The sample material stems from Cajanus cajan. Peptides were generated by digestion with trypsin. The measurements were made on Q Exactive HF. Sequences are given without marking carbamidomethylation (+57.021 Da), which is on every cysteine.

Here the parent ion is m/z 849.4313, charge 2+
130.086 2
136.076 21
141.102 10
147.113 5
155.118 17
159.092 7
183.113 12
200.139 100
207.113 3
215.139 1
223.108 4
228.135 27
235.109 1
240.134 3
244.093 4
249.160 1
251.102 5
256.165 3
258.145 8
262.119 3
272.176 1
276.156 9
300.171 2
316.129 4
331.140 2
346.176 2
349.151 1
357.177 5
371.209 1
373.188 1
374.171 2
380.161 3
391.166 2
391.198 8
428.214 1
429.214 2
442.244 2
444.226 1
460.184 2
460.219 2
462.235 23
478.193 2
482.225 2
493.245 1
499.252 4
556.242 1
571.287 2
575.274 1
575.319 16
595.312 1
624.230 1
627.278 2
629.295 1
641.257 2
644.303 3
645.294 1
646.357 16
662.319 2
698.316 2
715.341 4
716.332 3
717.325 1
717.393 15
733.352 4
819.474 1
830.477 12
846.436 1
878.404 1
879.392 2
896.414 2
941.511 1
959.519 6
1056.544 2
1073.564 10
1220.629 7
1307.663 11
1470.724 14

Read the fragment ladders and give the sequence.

Since the precursor at m/z 849.4313 has charge 2+, its neutral mass is 1696.848 Da.

y series | from C-terminus | start H2O + H+ (19.018):
y1 147.113: +128.095 = K
y2 276.156: +129.043 = E
y3 462.235: +186.079 = W
y4 575.319: +113.084 = L/I
y5 646.357: +71.038 = A
y6 717.393: +71.036 = A
y7 830.477: +113.084 = L/I
y8 959.519: +129.042 = E
y9 1073.564: +114.045 = N
y10 1220.629: +147.065 = F
y11 1307.663: +87.034 = S
y12 1470.724: +163.061 = Y
Taking the last y ion from MH+ leaves 227.13 = a gap that may be A + R, or L/I + N, or Q + V (this step gives no order)

b series, read from the N-terminus, beginning at a proton (1.007):
b2 228.135: +227.128 = a gap that may be A + R, or L/I + N, or Q + V (this step gives no order)
b3 391.198: +163.063 = Y

Partial sequence: [227.128 Da]YSFNELAALWEK. Any L could be I.

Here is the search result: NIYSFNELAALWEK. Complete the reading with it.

227.128 Da is NI, whose residues add up to 227.127.
Its calculated mass is 1696.846 Da, and the precursor gives 1696.848.

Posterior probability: 99%
Annotated peaks: y1-NH3 (130.086), imm Y (136.076), y1 (147.113), imm W (159.092), a2 (200.139), internal SF-CO (207.113), internal YS-CO (223.108), b2 (228.135), internal SF (235.109), internal NE (244.093), internal YS (251.102), internal LAA (256.165), y2-H2O (258.145), internal FN (262.119), internal LW-CO (272.176), y2 (276.156), internal LW (300.171), internal WE (316.129), internal SFN-H2O (331.140), internal SFN (349.151), internal NEL (357.177), internal ALW (371.209), b3-H2O (373.188), b3-NH3 (374.171), b3 (391.198), internal NELA (428.214), internal LWE (429.214), internal AALW (442.244), y3-H2O (444.226), b4-H2O (460.219), y3 (462.235), internal SFNE (478.193), y4 (575.319), y5 (646.357), y6 (717.393), y7 (830.477), y8-H2O (941.511), y8 (959.519), y9-NH3 (1056.544), y9 (1073.564), y10 (1220.629), y11 (1307.663), y12 (1470.724)